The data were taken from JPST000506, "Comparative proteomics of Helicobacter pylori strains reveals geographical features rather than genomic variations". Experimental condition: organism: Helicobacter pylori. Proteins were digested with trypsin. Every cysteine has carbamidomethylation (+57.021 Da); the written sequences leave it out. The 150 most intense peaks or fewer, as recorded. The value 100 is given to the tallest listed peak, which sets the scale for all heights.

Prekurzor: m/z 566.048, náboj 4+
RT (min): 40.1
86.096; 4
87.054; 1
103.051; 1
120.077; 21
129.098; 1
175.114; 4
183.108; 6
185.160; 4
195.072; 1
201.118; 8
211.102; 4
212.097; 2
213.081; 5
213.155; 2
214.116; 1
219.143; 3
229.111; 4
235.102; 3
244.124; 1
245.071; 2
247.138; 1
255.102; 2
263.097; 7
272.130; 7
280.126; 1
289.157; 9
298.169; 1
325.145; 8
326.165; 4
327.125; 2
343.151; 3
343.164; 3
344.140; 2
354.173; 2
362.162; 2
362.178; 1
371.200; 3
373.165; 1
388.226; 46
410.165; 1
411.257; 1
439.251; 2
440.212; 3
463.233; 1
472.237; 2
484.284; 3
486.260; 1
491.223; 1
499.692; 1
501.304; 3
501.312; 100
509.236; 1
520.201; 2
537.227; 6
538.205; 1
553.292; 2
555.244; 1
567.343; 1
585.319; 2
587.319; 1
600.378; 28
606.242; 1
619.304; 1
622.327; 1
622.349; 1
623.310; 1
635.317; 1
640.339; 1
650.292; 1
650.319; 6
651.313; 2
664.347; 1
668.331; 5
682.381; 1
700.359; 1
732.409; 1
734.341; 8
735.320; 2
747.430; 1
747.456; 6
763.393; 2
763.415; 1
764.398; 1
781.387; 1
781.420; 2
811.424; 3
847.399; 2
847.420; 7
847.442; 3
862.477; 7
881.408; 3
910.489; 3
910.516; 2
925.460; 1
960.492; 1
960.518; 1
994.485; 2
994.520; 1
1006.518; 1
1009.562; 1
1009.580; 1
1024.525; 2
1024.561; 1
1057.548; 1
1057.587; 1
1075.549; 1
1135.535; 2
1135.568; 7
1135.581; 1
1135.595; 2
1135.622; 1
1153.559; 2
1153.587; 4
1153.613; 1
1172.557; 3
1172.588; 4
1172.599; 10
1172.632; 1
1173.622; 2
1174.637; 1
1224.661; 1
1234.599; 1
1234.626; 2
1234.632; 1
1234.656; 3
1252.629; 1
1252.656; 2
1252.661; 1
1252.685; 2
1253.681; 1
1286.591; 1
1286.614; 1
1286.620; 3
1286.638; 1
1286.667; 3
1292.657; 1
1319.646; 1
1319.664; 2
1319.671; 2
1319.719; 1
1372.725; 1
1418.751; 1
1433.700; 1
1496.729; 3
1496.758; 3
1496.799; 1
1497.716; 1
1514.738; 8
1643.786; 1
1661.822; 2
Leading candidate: EVNPDIIKDEVFDFVIVNR
Match probability: 0.99
Competing matches: none close
PTMs: none
Calculated monoisotopic mass: 2260.1739 Da
Neutral mass: 2260.163 Da
Annotation: imm L/I = 86.096; imm N = 87.054; y_2-NH3 = 272.130; y_2 = 289.157; b_3-H2O = 325.145; b_3 = 343.164; y_3-NH3 = 371.200; y_3 = 388.226; int PDII = 439.251; b_4 = 440.212; int KDEV = 472.237; y_4-NH3 = 484.284; y_4 = 501.312; int VFDF = 509.236; b_5-H2O = 537.227; b_5-NH3 = 538.205; b_5 = 555.244; y_5 = 600.378; y_16(3+) = 640.339; b_6-H2O = 650.319; b_6 = 668.331; int PDIIKD = 682.381; b_12(2+) = 700.359; y_6 = 747.456; b_7-H2O = 763.393; b_7-H2O iso1 = 764.398; b_7 = 781.420; y_7 = 862.477; b_9-H2O = 1006.518; y_8 = 1009.562; b_9 = 1024.525; y_18-H2O(2+) = 1057.548; b_10-H2O = 1135.568; b_10 = 1153.587; b_11-H2O = 1234.632; b_11 = 1252.629; b_13-H2O = 1496.729; b_13 = 1514.738; b_14-H2O = 1643.786; b_14 = 1661.822